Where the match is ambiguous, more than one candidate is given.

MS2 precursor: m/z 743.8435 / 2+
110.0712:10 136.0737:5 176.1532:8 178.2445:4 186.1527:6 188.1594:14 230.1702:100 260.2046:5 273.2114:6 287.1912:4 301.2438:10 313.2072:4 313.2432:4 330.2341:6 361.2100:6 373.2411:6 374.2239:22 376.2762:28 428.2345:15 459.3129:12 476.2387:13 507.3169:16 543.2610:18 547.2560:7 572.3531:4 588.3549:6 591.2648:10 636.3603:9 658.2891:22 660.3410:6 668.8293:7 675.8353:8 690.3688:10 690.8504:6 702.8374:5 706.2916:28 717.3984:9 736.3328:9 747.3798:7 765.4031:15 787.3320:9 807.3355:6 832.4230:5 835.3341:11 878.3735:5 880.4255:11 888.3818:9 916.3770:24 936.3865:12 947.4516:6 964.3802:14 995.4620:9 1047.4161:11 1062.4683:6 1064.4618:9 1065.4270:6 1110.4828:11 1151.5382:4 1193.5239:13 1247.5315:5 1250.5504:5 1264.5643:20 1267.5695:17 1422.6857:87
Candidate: [TMT6plex]-MDDDEEM[Oxidation]K[TMT6plex]
Probability: 0.65
Runners-up: [TMT6plex]-M[Oxidation]DDDEEMK[TMT6plex] 0.25
Neutral mass: 1485.672 Da
Annotation (first sequence): 230.17 (tag ion), 361.21 (b1), 376.28 (y1), 459.31 (y2-64), 476.24 (b2), 588.35 (y3-64), 591.26 (b3), 706.29 (b4), 717.40 (y4-64), 807.34 (a5), 832.42 (y5-64), 835.33 (b5), 936.39 (a6), 947.45 (y6-64), 964.38 (b6), 1047.42 (b7-64)

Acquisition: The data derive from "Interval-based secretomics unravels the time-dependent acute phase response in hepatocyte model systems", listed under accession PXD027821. The sample was sourced from Homo sapiens. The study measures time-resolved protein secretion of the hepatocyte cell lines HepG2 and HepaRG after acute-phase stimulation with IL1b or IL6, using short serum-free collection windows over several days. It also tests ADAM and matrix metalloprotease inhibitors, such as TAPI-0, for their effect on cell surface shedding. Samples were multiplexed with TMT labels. Sample conditions: material: secretome (cell culture supernatant). Protease for the digest: trypsin. Instrument = Q Exactive.